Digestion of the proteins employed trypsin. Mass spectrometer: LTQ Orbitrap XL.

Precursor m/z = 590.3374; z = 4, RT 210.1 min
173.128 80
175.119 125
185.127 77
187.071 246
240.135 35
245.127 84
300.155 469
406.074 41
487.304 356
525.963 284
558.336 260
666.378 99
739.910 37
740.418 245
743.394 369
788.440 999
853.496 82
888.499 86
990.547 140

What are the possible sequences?
DALLAVSIPFIEVHLSNVHKR
Estimated confidence: secure

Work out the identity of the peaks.
175.12: y1 | 185.13: int(AL) | 187.07: b2 | 245.13: int(PF) | 300.16: b3 | 525.96: y13+++ | 666.38: y11++ | 739.91: y12++ | 740.42: y6 | 788.44: y13++ | 853.50: y7 | 888.50: y15++

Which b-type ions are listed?
b2 and b3.

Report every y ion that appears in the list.
y1, y6, y7, y11, y12, y13 and y15.

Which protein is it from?
3-dehydroquinate dehydratase 1 (aroQ1, Q88QD4), residues 88 to 108.

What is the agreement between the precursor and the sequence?
Theoretical m/z 590.3378; mass error -0.6 ppm.